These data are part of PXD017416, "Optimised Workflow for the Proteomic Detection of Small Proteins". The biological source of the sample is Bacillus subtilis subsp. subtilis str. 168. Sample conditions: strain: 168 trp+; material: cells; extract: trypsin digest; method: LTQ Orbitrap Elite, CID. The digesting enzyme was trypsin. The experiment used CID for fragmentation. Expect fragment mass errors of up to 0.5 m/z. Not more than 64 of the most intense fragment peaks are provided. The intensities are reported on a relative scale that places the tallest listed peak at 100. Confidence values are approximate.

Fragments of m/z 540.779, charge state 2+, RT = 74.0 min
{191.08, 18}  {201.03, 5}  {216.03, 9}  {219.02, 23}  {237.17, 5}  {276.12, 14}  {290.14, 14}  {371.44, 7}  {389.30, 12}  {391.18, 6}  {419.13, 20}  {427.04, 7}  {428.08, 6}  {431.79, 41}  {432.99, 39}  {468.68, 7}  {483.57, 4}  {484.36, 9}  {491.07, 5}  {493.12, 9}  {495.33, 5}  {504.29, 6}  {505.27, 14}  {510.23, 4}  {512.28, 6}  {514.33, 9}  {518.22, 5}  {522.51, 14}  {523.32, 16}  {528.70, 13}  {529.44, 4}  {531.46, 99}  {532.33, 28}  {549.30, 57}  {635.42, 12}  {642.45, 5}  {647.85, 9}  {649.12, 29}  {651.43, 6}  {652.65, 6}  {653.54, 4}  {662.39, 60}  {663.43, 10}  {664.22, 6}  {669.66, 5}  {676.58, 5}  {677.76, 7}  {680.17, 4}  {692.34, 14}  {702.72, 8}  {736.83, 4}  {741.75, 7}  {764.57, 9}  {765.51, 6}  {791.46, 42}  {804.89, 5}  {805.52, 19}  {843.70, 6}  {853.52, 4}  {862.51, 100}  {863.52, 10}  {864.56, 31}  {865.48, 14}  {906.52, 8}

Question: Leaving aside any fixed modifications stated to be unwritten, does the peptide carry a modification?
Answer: Yes. The peptide carries the following: carbamidomethylation on C6.

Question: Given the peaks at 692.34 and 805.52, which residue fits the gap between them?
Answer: The spacing comes out at 113.18. That corresponds to leucine or isoleucine (L/I), residue mass 113.08.

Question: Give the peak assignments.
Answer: 276.12 = y2, 389.30 = y3, 549.30 = y4, 662.39 = y5, 791.46 = y6, 862.51 = y7, 431.79 = y7^2, 505.27 = y8^2, 219.02 = b2, 290.14 = b3, 419.13 = b4, 692.34 = b6, 805.52 = b7, 906.52 = b8, 201.03 = b2-H2O, 514.33 = b5-H2O, 191.08 = a2, 391.18 = a4, 504.29 = a5, 531.46 = precursor-H2O^2, 663.43 = y5 13C, 863.52 = y7 13C

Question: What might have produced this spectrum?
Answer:
1. AFAELC(+57.02)ITR (secure)

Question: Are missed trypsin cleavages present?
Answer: There are none.

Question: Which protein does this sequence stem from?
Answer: RNA polymerase sigma-H factor (sigH, P17869), residues 88 to 96.